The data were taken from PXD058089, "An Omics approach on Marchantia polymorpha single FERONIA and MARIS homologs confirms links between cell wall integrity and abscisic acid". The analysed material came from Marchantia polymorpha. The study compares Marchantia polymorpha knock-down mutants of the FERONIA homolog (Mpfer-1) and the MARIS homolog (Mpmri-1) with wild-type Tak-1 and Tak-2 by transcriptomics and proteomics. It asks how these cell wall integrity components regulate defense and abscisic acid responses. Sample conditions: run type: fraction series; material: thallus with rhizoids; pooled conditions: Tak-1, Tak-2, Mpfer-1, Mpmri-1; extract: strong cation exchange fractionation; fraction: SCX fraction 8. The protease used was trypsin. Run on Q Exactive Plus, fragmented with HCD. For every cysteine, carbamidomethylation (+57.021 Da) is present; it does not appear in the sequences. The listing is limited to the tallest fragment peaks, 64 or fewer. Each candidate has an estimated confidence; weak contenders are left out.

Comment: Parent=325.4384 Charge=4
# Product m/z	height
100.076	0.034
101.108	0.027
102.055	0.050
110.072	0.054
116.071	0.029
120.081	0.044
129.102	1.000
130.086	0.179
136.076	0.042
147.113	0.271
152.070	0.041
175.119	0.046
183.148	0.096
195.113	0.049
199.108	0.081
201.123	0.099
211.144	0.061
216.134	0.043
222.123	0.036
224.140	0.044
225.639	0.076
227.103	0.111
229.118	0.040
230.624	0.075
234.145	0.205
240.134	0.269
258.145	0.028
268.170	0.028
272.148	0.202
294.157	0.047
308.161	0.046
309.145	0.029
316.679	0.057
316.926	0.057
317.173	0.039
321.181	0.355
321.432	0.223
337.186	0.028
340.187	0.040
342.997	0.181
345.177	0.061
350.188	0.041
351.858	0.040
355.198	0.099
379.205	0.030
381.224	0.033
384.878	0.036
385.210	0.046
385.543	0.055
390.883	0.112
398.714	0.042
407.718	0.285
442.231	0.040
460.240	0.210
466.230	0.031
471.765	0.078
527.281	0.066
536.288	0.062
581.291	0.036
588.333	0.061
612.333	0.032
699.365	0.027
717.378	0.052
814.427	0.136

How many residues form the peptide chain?
Its length is 11 residues.

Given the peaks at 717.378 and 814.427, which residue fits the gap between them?
The peaks are 97.049 apart, matching proline (P) with residue mass 97.053.

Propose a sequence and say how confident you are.
KVEKPEKPESK
Conf.: 99%

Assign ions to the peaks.
- y1-H2O, 129.102
- parent-NH3⁴⁺, 321.181
- y7²⁺, 407.718
- y1, 147.113
- internal-EK-H2O, 240.134
- parent-NH3⁴⁺+i, 321.432
- y4, 460.240
- y2, 234.145
- y7³⁺, 272.148
- y1-NH3, 130.086
- y7, 814.427
- y10³⁺, 390.883
- internal-PE, 227.103
- internal-EKP, 355.198
- internal-VE-CO, 201.123
- internal-PE-CO, 199.108
- y8²⁺, 471.765
- y4²⁺, 230.624
- y9-H2O²⁺, 527.281
- y9²⁺, 536.288
- b2-NH3, 211.144
- y5, 588.333
- y3-H2O, 345.177
- b10³⁺+2i, 385.543
- y6, 717.378
- Imm-E, 102.055
- b10³⁺+i, 385.210
- y2-H2O, 216.134
- y7-H2O²⁺, 398.714
- y6-H2O²⁺, 350.188
- y4-H2O, 442.231
- internal-VE, 229.118
- b3-NH3, 340.187
- internal-PEKPE, 581.291
- b10³⁺, 384.878
- internal-EK, 258.145
- internal-EKP-H2O, 337.186
- y6-H2O, 699.365
- a1, 101.108

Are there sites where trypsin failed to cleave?
Cleavage was missed after K1, for a total of 1.

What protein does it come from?
Uncharacterized protein (AXG93_684s1420, A0A176W8Y7), residues 91 to 101.